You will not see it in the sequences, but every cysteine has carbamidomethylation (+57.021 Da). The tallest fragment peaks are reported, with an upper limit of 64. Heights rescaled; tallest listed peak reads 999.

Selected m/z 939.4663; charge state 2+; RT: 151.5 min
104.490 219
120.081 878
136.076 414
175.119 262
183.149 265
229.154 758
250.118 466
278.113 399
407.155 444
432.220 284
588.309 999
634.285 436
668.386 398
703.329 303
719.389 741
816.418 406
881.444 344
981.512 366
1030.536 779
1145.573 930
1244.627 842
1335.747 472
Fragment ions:
* 175.119 = y1 +R
* 432.220 = y3 +EQ
* 588.309 = y5 +GV
* 703.329 = y6 +D
* 816.418 = y7 +L
* 1145.573 = y10 +DTL
* 278.113 = b2 +NY
* 407.155 = b3 +E
* 634.285 = b5 +NL
* 250.118 = a2
* 136.076 = Imm-Y
Possible sequences:
  NYENLVDTLLDGVEQR | secure
Elemental formula: C80H128N22O30 | Monoisotopic mass: 1876.9167 Da | Matched intensity: 47% | Backbone bonds with an ion: 9 of 15 | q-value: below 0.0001 | From protein: Proteasome activator complex subunit 4 (PSME4, Q14997) | Organism: Homo sapiens | Neutral mass: 1876.918 Da | Residues the ladder does not order: N1-Y2, N4-L5, D7-L9, G12-V13, E14-Q15

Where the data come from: This one is from Homo sapiens. Experimental condition: strain: U2OS; material: cells. enzyme=trypsin. MS used: Q Exactive.